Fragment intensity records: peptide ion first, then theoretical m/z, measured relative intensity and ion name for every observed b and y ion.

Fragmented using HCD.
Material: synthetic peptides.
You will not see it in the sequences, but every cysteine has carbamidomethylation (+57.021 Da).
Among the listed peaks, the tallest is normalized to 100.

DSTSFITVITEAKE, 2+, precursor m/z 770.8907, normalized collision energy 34
148.060 13 y1
203.066 33 b2
276.155 58 y2
304.114 9 b3
347.193 53 y3
391.146 12 b4
476.235 25 y4
538.214 17 b5
577.283 73 y5
651.298 6 b6
690.367 59 y6
752.346 5 b7
789.435 33 y7
851.415 2 b8
890.483 100 y8
964.499 2 b9
1003.567 63 y9
1150.635 27 y10
1237.667 18 y11
1338.715 3 y12

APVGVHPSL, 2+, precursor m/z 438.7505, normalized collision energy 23
169.097 19 b2
268.166 6 b3
316.187 17 y3
325.187 2 b4
354.706 5 y7^2
373.203 6 b8^2
403.232 100 y8^2
424.255 2 b5
453.246 3 y4
552.314 2 y5
561.314 12 b6
609.336 29 y6
708.404 36 y7
805.457 6 y8

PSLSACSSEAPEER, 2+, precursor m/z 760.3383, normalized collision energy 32
175.119 26 y1
185.092 75 b2
298.176 27 b3
304.162 40 y2
385.208 25 b4
433.204 4 y3
456.245 12 b5
530.257 69 y4
532.719 6 y9^2
568.238 2 y10^2
601.294 60 y5
611.754 1 y11^2
616.276 5 b6
668.296 3 y12^2
703.308 3 b7
730.337 22 y6
817.369 41 y7
904.401 75 y8
919.383 5 b9
990.420 6 b10
1064.431 89 y9
1135.468 67 y10
1222.500 100 y11
1335.584 29 y12
1422.617 31 y13

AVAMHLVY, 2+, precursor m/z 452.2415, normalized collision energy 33
171.113 83 b2
182.081 100 y1
242.150 12 b3
281.150 4 y2
510.249 42 b5
531.293 23 y4
623.333 53 b6
662.333 7 y5
722.402 13 b7
733.370 32 y6